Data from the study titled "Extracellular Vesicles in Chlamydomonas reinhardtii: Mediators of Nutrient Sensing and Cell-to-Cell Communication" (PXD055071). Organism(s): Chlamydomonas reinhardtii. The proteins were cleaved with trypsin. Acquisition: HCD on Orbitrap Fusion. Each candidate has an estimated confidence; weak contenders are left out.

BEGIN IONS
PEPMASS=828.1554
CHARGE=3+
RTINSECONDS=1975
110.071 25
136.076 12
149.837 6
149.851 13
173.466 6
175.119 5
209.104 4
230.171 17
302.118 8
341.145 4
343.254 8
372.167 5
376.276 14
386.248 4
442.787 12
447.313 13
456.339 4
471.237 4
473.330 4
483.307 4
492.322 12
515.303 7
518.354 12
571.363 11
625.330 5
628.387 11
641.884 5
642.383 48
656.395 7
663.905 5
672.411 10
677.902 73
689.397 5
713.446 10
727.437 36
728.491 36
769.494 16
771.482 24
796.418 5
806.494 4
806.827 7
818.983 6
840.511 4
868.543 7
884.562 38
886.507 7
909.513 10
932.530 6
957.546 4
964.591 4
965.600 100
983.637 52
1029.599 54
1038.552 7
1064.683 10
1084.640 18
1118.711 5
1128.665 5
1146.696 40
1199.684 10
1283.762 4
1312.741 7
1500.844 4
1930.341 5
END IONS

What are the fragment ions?
ion	m/z
y8-CH4SO	965.600
b10(2+)	677.902
y8	1029.599
b7	983.637
b9(2+)	642.383
b8	1146.696
b6	884.562
b11(2+)	727.437
y5	728.491
imm(H)	110.071
b5	771.482
tag ion	230.171
y1	376.276
y2	447.313
imm(Y)	136.076
y3	518.354
b4	672.411
internal PGM(+15.99)	302.118
y8(2+)	515.303
p-CH4SO(3+)	806.827
y7-CH4SO	868.543
a8	1118.711
y9	1128.665
internal YHA	372.167
internal HA	209.104
internal VYHA	471.237
b9	1283.762
y8-CH4SO(2+)	483.307

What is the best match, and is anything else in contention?
(+229.16)-VLTEVIVYHAVPGM(+15.99)PLAAK(+229.16)
Match confidence: confident, 98%
Other contenders: none found

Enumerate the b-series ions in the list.
b4, b5, b6, b7, b8, b9, b10 and b11.